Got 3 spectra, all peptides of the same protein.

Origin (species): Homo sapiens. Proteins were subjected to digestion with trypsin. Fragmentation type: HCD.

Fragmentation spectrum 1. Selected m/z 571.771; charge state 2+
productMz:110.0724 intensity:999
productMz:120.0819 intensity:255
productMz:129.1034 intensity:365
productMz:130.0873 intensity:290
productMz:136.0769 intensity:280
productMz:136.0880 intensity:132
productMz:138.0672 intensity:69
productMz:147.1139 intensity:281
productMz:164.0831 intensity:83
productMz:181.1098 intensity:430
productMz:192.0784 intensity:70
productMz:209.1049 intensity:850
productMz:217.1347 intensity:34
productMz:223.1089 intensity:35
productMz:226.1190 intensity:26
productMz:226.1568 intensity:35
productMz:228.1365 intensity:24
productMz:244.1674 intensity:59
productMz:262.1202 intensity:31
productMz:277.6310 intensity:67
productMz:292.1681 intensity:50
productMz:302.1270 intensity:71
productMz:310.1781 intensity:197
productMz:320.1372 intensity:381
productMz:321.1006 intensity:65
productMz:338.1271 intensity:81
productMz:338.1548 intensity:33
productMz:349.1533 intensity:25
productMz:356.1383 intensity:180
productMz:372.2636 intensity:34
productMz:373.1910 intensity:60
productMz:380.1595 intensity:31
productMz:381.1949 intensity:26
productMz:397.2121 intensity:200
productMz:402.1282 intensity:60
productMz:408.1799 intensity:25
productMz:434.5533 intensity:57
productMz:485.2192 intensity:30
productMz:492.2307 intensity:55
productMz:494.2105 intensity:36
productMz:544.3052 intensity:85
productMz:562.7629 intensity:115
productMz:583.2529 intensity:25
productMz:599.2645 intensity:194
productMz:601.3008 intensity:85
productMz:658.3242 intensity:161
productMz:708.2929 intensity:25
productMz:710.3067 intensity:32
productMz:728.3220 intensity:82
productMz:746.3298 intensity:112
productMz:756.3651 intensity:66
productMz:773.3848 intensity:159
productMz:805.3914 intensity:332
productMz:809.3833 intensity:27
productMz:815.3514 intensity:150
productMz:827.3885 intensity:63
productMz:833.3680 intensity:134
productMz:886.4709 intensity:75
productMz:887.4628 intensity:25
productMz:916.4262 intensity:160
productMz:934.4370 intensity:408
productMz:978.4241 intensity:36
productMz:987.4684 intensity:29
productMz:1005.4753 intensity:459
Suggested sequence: HAQ(+0.98)FGGFSYK
Assignment confidence: almost certain, 99%
Other candidates: n/a
Explained peaks:
immonium H: 110.0724
immonium F: 120.0819
y1-H2O+: 129.1034
y1-NH3+: 130.0873
immonium Y: 136.0769
y1+: 147.1139
a2+: 181.1098
b2+: 209.1049
int FGG: 262.1202
y2-H2O+: 292.1681
y2+: 310.1781
b3-H2O+: 320.1372
int GGFS: 349.1533
y3+: 397.2121
b8-H2O++: 408.1799
b4+: 485.2192
precursor-H2O++: 562.7629
b6+: 599.2645
y5+: 601.3008
y6+: 658.3242
b7-H2O+: 728.3220
b7+: 746.3298
y7+: 805.3914
b8-H2O+: 815.3514
b8+: 833.3680
y8-H2O+: 916.4262
y8+: 934.4370
b9-H2O+: 978.4241
y9-H2O+: 987.4684
y9+: 1005.4753

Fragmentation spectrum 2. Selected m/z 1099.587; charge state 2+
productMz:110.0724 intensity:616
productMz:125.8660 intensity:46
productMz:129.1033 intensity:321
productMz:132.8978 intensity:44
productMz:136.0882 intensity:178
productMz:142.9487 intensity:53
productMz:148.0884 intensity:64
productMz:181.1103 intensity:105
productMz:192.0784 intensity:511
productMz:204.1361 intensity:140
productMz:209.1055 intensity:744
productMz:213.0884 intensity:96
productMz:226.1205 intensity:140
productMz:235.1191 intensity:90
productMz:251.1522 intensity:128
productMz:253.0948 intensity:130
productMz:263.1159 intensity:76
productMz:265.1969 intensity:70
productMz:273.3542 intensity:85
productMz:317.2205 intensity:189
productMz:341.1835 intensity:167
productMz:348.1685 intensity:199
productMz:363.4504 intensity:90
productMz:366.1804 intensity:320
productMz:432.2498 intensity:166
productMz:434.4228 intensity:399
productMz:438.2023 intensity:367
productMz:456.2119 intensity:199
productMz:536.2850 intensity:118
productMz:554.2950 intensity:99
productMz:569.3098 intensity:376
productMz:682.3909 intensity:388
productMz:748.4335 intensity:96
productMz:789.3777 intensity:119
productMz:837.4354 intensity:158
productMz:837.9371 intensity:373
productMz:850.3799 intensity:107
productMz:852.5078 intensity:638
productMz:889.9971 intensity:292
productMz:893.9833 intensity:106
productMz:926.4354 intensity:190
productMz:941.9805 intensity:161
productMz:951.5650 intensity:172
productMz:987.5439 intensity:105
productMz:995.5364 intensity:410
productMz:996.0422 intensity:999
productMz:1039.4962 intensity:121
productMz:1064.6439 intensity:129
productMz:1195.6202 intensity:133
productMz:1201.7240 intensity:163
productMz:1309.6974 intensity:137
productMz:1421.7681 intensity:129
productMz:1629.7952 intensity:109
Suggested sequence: AHPDKDWFHLVGLLHDLGK
Assignment confidence: almost certain, 99%
Other candidates: n/a
Explained peaks:
immonium H: 110.0724
y1-H2O+: 129.1033
a2+: 181.1103
y2+: 204.1361
b2+: 209.1055
y3+: 317.2205
int PDK: 341.1835
int LHD: 366.1804
y4+: 432.2498
int PDKD: 456.2119
y5+: 569.3098
y6+: 682.3909
b7+: 850.3799
y8+: 852.5078
y9+: 951.5650
y17++: 995.5364
y10+: 1064.6439
y11+: 1201.7240

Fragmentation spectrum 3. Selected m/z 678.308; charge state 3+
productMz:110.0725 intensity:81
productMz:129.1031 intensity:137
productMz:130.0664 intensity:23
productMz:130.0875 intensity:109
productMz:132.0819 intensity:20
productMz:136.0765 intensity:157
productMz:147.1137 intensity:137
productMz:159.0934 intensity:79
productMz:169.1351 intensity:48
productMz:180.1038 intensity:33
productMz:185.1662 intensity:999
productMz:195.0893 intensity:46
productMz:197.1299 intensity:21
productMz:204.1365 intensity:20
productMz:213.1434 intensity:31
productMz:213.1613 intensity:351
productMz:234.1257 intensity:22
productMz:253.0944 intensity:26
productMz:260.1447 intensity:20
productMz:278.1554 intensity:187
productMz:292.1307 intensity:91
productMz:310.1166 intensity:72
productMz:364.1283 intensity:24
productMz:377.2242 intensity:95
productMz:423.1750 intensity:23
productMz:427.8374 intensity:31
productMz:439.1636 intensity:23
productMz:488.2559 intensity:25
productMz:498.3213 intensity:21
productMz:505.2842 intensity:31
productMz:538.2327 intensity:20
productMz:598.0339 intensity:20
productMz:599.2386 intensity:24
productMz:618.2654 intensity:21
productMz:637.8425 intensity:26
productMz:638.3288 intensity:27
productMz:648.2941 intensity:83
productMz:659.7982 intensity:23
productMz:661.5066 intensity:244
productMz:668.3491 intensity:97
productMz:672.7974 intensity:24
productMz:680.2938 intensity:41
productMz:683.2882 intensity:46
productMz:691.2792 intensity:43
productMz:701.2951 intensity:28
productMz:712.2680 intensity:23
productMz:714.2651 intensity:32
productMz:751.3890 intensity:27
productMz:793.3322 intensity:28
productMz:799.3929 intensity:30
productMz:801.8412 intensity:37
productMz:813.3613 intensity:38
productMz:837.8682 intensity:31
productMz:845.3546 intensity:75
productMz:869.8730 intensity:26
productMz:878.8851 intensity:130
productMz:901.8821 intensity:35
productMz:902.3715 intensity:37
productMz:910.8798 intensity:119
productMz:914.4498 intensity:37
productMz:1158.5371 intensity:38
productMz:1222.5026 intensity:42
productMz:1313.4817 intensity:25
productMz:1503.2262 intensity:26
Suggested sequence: VLMSWGHDEYM(+15.99)YQVMK
Assignment confidence: almost certain, 99%
Other candidates: n/a
Explained peaks:
immonium H: 110.0725
y1-H2O+: 129.1031
y1-NH3+: 130.0875
immonium Y: 136.0765
y1+: 147.1137
immonium W: 159.0934
a2+: 185.1662
int GH: 195.0893
b2+: 213.1613
int HD: 253.0944
y2-H2O+: 260.1447
y2+: 278.1554
int YQ: 292.1307
int GHD: 310.1166
y3+: 377.2242
int GHDE: 439.1636
y4-NH3+: 488.2559
y4+: 505.2842
int M(+15.99)YQV: 538.2327
y10-CH4SO++: 648.2941
y5+: 668.3491
y10++: 680.2938
b11++: 683.2882
y6-CH4SO+: 751.3890
y12-NH3++: 793.3322
y12++: 801.8412
y13-CH4SO++: 813.3613
y13++: 845.3546
b14-NH3++: 869.8730
y14-CH4SO++: 878.8851
y14-H2O++: 901.8821
y14-NH3++: 902.3715
y14++: 910.8798
y7-CH4SO+: 914.4498

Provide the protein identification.
Inositol oxygenase (MIOX, Q9UGB7).

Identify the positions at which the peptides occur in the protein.
HAQFGGFSYK (60-69), AHPDKDWFHLVGLLHDLGK (109-127), VLMSWGHDEYMYQVMK (188-203).

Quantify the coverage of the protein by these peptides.
Residue count: 45 covered of 285 total (16%).